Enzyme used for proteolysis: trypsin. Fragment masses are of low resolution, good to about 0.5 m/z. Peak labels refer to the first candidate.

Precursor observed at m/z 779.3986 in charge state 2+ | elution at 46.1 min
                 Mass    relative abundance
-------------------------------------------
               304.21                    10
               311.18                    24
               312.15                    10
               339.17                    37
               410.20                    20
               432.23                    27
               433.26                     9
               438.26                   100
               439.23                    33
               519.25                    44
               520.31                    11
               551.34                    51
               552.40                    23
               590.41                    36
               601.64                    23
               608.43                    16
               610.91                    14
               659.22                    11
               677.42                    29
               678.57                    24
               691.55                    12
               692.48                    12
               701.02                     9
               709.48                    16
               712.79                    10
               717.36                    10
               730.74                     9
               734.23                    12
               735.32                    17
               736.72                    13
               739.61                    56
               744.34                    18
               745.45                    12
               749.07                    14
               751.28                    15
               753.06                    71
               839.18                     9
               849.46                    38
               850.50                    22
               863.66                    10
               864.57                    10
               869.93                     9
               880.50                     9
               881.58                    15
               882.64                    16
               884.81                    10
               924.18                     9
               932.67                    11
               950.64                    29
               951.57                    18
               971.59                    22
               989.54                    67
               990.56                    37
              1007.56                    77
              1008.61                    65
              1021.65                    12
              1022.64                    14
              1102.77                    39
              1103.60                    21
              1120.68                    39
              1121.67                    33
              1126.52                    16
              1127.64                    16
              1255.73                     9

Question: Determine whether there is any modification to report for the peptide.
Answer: Yes. Mods: cyclisation to pyroglutamate on the N-terminus.

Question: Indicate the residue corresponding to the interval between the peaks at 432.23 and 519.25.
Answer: The residue matching the gap of 87.02 is serine (S), residue mass 87.03.

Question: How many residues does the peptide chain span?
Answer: It contains 17 residues.

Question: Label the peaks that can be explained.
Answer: y2 at 304.21, y4 at 432.23, y5 at 519.25, y7 at 677.42, y9 at 849.46, y11 at 1007.56, b6 at 551.34, b7 at 608.43, b8 at 709.48, b10 at 881.58, b13 at 1126.52, b8-NH3 at 692.48, b12-H2O at 1021.65, b12-NH3 at 1022.64, y6 or b7-H2O at 590.41, y10 or b11-H2O at 950.64, y4 iso1 at 433.26, y5 iso1 at 520.31, b6 iso1 at 552.40, y9 iso1 at 850.50

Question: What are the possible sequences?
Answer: [Gln->pyro-Glu]-QGAIVVGTATSASGAER
Certainty: almost certain

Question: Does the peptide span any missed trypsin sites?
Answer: No.